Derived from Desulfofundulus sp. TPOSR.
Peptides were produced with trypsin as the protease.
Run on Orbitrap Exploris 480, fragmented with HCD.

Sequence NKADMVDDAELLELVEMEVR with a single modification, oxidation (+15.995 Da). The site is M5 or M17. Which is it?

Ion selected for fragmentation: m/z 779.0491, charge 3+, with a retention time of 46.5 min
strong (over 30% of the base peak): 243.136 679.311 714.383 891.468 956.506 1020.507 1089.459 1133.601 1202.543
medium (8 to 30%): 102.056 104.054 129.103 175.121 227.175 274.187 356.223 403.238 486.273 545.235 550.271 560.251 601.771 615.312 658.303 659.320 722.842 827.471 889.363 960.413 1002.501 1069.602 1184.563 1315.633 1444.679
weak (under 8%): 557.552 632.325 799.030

The peptide is NKADMVDDAELLELVEM[Oxidation]EVR, with the modification on M17. M17 fits y5 at 679.311, y8 at 1020.507 and b10 at 1089.459; the alternative, M5, fails to.

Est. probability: 98%
What each peak is: y1 175.121, y2 274.187, y3 403.238, y4 550.271, y5 679.311, y7 891.468, y8 1020.507, y9 1133.601, b5 560.251, b6 659.320, b8 889.363, b9 960.413, b10 1089.459, b10^2 545.235, b11 1202.543, b11^2 601.771, b12 1315.633, b12^2 658.303, b13 1444.679, b13^2 722.842, y4-CH4SO 486.273, y5-CH4SO 615.312, y6-CH4SO 714.383, y7-CH4SO 827.471, y8-CH4SO 956.506, y8-H2O 1002.501, y9-CH4SO 1069.602, int LL 227.175, int EL 243.136, int ELL 356.223, imm(E) 102.056, imm(M) 104.054